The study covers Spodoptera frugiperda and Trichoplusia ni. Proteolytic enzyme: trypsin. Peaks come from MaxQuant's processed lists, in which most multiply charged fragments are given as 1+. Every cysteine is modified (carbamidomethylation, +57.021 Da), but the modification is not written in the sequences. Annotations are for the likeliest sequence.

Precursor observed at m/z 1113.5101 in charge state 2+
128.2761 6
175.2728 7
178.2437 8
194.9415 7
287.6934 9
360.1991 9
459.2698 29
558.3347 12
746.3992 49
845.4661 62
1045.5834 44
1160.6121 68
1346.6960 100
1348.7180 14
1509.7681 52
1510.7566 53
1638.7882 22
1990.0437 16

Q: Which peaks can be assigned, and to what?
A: y3 360.1991, y4 459.2698, y5 558.3347, y7 746.3992, y8 845.4661, y10 1045.5834, y11 1160.6121, y12 1346.6960, y13 1509.7681, y14 1638.7882

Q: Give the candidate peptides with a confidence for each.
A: GSEENAEYWDTVVGMVVQGR
Confidence: 99%
Other possibilities: none

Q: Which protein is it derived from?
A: Nuclear pore complex protein Nup85 (LOC113492237, A0A7E5VAW0, Trichoplusia ni), residues 201 to 220.

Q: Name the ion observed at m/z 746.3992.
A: m/z 746.3992 is y7: the last 7 residues (GMVVQGR), charge 1+.